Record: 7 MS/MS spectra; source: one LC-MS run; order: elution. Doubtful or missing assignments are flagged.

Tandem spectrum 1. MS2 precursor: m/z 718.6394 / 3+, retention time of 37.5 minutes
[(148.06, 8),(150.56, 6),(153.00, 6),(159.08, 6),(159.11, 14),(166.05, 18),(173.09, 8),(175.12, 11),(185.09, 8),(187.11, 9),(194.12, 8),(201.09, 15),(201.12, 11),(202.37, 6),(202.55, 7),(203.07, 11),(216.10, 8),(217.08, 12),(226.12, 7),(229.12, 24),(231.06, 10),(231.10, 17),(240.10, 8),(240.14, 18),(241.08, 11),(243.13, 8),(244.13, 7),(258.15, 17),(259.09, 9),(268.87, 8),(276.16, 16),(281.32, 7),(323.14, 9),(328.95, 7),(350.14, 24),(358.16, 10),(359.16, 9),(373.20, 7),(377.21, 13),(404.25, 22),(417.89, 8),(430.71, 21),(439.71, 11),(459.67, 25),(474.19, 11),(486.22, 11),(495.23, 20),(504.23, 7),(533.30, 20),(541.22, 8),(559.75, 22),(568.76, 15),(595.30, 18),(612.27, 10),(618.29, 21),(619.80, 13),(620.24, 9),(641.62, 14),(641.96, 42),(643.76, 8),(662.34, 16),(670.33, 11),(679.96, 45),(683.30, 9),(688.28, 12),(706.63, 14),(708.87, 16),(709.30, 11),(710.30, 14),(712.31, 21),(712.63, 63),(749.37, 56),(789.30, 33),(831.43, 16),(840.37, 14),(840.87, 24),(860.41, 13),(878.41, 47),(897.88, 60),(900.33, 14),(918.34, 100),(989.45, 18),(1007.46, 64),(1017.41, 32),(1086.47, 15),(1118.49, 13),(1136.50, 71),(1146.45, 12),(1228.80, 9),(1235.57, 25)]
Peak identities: 276.16 y2 +EK, 404.25 y3 +K, 533.30 y4 +E, 662.34 y5 +E, 749.37 y6 +S, 878.41 y7 +E, 439.71 y7²⁺, 1007.46 y8 +E, 504.23 y8²⁺, 1136.50 y9 +E, 568.76 y9²⁺, 1235.57 y10 +V, 618.29 y10²⁺, 789.30 b7, 918.34 b8 +E, 459.67 b8²⁺, 1017.41 b9 +V, 1146.45 b10 +E, 258.15 y2-H2O, 194.12 y3-NH3²⁺, 860.41 y7-H2O, 430.71 y7-H2O²⁺, 989.45 y8-H2O, 495.23 y8-H2O²⁺, 1118.49 y9-H2O, 559.75 y9-H2O²⁺, 900.33 b8-H2O, 217.08 a2, 712.31 precursor-H2O³⁺, 712.63 precursor-NH3³⁺, 173.09 internal-AE-CO, 201.09 internal-AE, 201.12 internal-EV-CO, 203.07 internal-DD-CO, 229.12 internal-EV, 231.06 internal-DD, 231.10 internal-EE-CO, 241.08 internal-EE-H2O, 244.13 internal-DK, 259.09 internal-EE, 358.16 internal-EVE, 359.16 internal-DKD, 474.19 internal-DKDD
Best candidate: EDKDDDAEVEEESEEKEK selected as M+1 - firm
Share of listed intensity explained: 61%
Cleavages seen: 10 of 17
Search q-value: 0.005

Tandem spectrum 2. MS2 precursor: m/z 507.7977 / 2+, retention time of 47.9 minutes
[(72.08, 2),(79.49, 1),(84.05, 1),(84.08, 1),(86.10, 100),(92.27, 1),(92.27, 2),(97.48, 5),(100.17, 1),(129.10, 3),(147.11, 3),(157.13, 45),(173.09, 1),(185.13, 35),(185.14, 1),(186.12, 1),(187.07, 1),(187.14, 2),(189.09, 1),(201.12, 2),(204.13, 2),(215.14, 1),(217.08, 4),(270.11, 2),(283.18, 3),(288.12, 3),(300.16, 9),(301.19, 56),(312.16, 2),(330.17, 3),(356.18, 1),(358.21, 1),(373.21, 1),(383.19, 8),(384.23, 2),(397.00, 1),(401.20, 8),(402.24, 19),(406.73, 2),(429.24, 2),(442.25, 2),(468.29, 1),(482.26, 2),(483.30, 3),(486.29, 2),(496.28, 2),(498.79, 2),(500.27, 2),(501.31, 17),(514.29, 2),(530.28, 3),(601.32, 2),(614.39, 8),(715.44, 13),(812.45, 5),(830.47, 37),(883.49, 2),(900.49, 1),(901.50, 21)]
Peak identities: 147.11 y1 +K, 204.13 y2 +G, 301.19 y3 +P, 358.21 y4 +G, 900.49 y9, 185.13 b2 +LA, 129.10 y1-H2O, 186.12 y2-H2O, 283.18 y3-H2O, 157.13 a2, 72.08 immonium V, 84.08 immonium K-NH3, 86.10 immonium L/I
Best candidate: LAVSVWGPGK selected as M+1 - fair

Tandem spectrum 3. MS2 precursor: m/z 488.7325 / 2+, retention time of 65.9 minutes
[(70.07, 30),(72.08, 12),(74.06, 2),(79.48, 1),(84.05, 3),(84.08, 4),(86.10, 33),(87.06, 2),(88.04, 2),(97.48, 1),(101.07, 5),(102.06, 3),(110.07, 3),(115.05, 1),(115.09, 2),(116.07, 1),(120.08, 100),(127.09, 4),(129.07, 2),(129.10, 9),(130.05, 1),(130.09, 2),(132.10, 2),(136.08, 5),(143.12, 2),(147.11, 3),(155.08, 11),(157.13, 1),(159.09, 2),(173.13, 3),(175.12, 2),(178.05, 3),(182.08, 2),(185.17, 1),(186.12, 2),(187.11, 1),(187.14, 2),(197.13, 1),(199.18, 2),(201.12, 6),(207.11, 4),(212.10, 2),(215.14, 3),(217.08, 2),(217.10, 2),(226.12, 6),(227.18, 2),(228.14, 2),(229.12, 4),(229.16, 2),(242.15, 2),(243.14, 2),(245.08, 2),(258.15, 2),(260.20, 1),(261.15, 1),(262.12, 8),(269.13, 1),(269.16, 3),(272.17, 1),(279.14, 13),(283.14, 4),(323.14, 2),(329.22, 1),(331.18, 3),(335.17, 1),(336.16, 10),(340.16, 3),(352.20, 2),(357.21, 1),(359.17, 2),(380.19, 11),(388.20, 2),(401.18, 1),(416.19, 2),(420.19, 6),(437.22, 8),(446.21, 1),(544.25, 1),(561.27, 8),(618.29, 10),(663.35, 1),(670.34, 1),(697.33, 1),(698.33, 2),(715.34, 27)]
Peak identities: 182.08 y1 +Y, 279.14 y2 +P, 336.16 y3 +G, 561.27 y5 +PQ, 618.29 y6 +G, 715.34 y7 +P, 115.05 b2 +GG, 262.12 b3 +F, 359.17 b4 +P, 416.19 b5 +G, 698.33 b8 +PQG, 446.21 y4-H2O, 544.25 y5-NH3, 87.06 a2, 331.18 a4, 388.20 a5, 670.34 a8, 127.09 internal-PG-CO, 155.08 internal-PG, 226.12 internal-PQ, 283.14 internal-GPQ, 340.16 internal-GPQG, 380.19 internal-PGPQ, 437.22 internal-PGPQG, 70.07 immonium P, 84.05 immonium Q-NH3, 101.07 immonium Q, 120.08 immonium F, 136.08 immonium Y
Best candidate: GGFPGPQGPY - firm
Share of listed intensity explained: 63%
Cleavages seen: 7 of 9
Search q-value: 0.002

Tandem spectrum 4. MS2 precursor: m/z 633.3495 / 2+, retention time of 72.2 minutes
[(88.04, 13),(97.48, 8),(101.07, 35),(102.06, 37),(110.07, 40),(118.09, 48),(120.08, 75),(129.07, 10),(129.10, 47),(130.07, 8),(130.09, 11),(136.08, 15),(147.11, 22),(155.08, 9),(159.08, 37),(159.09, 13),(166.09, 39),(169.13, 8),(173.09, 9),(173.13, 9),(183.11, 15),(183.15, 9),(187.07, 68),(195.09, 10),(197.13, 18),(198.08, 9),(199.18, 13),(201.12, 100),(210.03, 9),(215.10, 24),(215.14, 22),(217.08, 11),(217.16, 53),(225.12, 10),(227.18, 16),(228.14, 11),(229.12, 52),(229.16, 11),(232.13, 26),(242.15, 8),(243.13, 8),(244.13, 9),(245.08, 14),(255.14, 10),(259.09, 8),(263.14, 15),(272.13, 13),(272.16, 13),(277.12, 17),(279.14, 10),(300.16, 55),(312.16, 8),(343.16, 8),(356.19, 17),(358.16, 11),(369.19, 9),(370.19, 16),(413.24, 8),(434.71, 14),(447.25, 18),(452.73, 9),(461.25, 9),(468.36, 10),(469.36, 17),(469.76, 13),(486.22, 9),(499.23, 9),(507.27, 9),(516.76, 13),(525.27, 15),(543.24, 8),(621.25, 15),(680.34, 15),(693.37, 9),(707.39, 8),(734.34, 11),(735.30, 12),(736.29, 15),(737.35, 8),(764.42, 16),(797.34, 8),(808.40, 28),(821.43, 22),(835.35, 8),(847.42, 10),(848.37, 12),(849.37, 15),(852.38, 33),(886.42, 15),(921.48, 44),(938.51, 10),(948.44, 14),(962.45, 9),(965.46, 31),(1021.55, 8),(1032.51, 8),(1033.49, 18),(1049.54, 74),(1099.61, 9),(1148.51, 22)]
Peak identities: 118.09 y1 +V, 217.16 y2 +V, 229.12 b2 +DL, 343.16 b3 +N, 680.34 b6 +SLH, 808.40 b7 +Q, 921.48 b8 +L, 461.25 b8²⁺, 1049.54 b9 +Q, 525.27 b9²⁺, 452.73 b8-NH3²⁺, 1032.51 b9-NH3, 516.76 b9-NH3²⁺, 88.04 a1, 201.12 a2, 1021.55 a9, 507.27 internal-HQLQ, 101.07 immonium Q, 110.07 immonium H
Best candidate: DLNSLHQLQVV - firm
Share of listed intensity explained: 31%
Cleavages seen: 7 of 10
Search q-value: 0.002

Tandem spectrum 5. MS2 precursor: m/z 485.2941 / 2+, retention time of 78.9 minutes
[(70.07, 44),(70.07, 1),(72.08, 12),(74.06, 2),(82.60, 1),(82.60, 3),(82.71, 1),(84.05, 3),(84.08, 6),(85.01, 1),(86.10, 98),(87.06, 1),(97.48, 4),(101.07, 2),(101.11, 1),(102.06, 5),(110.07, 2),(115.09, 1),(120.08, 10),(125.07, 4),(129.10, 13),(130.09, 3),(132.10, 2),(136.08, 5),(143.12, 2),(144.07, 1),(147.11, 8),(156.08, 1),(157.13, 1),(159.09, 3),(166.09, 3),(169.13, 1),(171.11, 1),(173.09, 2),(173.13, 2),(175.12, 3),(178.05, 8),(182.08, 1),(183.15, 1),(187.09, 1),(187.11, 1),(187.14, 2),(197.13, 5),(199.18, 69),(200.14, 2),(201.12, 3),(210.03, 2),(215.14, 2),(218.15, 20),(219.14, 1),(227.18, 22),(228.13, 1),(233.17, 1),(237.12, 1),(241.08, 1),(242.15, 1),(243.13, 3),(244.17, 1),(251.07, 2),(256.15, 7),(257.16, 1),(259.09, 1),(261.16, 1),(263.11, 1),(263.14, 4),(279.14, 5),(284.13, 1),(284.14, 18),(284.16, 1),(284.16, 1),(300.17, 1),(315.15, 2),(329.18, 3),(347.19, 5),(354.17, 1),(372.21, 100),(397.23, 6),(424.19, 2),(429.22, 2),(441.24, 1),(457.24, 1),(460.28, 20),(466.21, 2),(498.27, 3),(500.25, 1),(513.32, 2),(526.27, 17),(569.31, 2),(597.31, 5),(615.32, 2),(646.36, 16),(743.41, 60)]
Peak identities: 147.11 y1 +K, 218.15 y2 +A, 347.19 y3 +E, 460.28 y4 +L, 646.36 y5 +W, 743.41 y6 +P, 372.21 y6²⁺, 227.18 b2 +LL, 129.10 y1-H2O, 130.09 y1-NH3, 200.14 y2-H2O, 201.12 y2-NH3, 329.18 y3-H2O, 199.18 a2, 215.14 internal-LE-CO, 243.13 internal-LE, 256.15 internal-PW-CO, 284.14 internal-PW, 300.17 internal-WL, 397.23 internal-LPW, 429.22 internal-WLE, 500.25 internal-WLEA, 526.27 internal-PWLE, 597.31 internal-PWLEA, 70.07 immonium P, 84.05 immonium E-H2O, 84.08 immonium K-NH3, 86.10 immonium L/I, 101.11 immonium K, 102.06 immonium E, 159.09 immonium W
Best candidate: LLPWLEAK - firm
Share of listed intensity explained: 81%
Cleavages seen: 6 of 7
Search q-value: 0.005

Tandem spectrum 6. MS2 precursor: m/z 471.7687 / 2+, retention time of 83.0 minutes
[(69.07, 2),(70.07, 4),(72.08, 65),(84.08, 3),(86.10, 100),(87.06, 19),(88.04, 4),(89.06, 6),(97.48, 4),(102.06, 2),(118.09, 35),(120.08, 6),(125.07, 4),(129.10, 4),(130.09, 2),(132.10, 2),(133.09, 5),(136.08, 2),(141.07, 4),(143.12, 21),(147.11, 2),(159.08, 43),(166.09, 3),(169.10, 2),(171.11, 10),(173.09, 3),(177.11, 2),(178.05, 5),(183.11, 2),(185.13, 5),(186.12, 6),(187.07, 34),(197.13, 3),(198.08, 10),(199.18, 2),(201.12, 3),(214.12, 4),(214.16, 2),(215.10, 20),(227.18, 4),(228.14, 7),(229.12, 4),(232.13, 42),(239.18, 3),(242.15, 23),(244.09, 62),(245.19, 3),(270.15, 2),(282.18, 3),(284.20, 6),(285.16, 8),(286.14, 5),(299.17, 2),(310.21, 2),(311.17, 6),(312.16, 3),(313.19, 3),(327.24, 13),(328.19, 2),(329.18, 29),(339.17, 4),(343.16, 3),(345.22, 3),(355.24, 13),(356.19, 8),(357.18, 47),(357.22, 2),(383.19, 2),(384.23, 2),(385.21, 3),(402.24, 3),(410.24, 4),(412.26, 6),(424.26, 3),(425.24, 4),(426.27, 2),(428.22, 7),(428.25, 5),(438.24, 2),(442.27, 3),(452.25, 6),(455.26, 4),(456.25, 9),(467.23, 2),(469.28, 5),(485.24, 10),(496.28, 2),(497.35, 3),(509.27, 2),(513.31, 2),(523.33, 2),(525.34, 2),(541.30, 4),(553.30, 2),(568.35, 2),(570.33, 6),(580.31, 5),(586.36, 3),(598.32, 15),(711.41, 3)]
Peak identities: 118.09 y1 +V, 232.13 y2 +N, 345.22 y3 +I, 402.24 y4 +G, 586.36 y6 +IA, 187.07 b2 +DA, 244.09 b3 +G, 357.18 b4 +I, 541.30 b6 +IA, 598.32 b7 +G, 711.41 b8 +I, 214.12 y2-H2O, 215.10 y2-NH3, 328.19 y3-NH3, 384.23 y4-H2O, 385.21 y4-NH3, 456.25 y5-NH3, 339.17 b4-H2O, 452.25 b5-H2O, 580.31 b7-H2O, 88.04 a1, 159.08 a2, 329.18 a4, 513.31 a6, 570.33 a7, 143.12 internal-GI-CO, 171.11 internal-GI, 185.13 internal-IA, 199.18 internal-II-CO, 227.18 internal-II, 228.14 internal-IN, 242.15 internal-AGI, 284.20 internal-GII, 285.16 internal-GIN, 355.24 internal-AGII, 356.19 internal-AGIN, 72.08 immonium V, 86.10 immonium L/I, 87.06 immonium N
Best candidate: DAGIIAGINV - firm
Share of listed intensity explained: 76%
Cleavages seen: 7 of 9
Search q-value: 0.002

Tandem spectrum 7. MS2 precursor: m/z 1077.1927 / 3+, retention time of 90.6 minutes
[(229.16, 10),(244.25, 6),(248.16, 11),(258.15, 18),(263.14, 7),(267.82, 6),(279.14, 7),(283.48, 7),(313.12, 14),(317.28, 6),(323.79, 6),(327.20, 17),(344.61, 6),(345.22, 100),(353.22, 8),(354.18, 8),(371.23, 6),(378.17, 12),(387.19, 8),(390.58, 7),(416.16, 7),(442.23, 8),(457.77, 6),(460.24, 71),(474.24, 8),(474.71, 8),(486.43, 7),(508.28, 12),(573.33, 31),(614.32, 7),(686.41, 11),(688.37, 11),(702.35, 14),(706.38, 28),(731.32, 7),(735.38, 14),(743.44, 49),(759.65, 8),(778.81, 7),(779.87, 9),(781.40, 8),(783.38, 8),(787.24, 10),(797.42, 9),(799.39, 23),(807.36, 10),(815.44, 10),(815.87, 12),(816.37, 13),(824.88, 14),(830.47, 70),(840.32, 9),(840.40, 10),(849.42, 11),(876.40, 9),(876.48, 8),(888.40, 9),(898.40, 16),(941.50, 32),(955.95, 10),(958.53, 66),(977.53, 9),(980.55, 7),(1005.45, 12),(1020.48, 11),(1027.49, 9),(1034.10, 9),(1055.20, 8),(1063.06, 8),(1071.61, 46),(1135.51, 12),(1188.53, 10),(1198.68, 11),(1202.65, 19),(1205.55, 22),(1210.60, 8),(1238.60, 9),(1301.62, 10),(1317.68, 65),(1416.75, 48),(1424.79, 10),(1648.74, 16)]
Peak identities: 248.16 y2 +TK, 345.22 y3 +P, 460.24 y4 +D, 573.33 y5 +I, 686.41 y6 +I, 743.44 y7 +G, 258.15 b3 +VAS, 327.20 y3-H2O, 442.23 y4-H2O, 378.17 internal-YVD
Best candidate: VASMEGNQGYDALNNTYVDMIQAGIIDPTK selected as M+1 - tentative

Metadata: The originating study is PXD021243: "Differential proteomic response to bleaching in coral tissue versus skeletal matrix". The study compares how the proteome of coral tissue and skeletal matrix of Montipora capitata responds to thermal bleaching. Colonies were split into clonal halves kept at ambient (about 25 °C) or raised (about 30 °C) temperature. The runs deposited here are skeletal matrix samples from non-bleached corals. Inner skeleton pieces sonicated in urea/bicarbonate, reduced with TCEP, alkylated with iodoacetamide, trypsin digested, desalted on spin columns; label-free nanoLC-MS/MS on a fused silica capillary column with Q Exactive Plus. Sample conditions: organism: Montipora capitata; material: skeletal matrix; treatment: non-bleached. The protease used was trypsin. Precursors were fragmented using HCD.